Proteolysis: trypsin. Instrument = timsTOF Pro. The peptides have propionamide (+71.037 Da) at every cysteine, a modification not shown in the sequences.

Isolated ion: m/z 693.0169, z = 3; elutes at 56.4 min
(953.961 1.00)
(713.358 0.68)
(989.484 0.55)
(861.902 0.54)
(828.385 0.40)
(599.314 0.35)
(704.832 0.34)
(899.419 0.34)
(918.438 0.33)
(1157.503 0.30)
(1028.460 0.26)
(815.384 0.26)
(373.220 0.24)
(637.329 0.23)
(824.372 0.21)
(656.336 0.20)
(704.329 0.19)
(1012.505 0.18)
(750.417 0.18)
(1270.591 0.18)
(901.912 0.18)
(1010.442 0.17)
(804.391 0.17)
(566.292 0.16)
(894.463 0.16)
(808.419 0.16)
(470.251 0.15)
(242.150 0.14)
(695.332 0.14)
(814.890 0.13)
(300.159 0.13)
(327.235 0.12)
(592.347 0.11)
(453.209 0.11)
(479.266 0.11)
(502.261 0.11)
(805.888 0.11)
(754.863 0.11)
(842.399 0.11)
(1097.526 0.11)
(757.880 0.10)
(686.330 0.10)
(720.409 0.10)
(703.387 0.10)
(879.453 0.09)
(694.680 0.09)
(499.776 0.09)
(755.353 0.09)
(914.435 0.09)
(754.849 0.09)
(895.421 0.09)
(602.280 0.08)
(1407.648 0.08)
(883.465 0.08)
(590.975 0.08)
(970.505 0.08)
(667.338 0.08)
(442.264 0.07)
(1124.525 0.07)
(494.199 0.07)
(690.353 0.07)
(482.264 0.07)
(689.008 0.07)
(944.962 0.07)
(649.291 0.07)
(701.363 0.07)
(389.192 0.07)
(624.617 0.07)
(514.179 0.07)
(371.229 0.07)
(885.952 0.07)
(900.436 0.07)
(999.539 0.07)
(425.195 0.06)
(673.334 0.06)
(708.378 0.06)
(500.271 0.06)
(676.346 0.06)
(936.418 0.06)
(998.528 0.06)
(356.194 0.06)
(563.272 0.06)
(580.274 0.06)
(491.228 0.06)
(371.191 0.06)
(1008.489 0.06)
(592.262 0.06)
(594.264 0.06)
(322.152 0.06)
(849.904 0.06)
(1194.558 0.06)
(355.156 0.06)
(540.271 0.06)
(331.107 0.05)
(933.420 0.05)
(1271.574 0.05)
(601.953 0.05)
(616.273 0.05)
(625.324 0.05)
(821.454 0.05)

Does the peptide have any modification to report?
No, nothing to report.

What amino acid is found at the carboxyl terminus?
Arginine, symbol R.

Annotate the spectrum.
b3 at 242.150, y5^2 at 300.159, y3-NH3 at 356.194, internal AAID at 371.191, y3 at 373.220, internal DVTH at 453.209, y4 at 502.261, y5 at 599.314, b12^2 at 625.324, y6 at 656.336, y13^2 at 704.329, y7 at 713.358, y14^2 at 754.849, y14^2 13C at 755.353, y15^2 at 804.391, y8 at 828.385, y16^2 at 861.902, y9 at 899.419, y17^2 at 918.438, y18-H2O^2 at 944.962, y18^2 at 953.961, y19^2 at 989.484, y10-H2O at 1010.442, y10 at 1028.460, y11 at 1157.503, y12 at 1270.591, y13 at 1407.648

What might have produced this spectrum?
VAAIDVTHLEEADGGPEPTR
Match confidence: confident
Alternatives: nothing close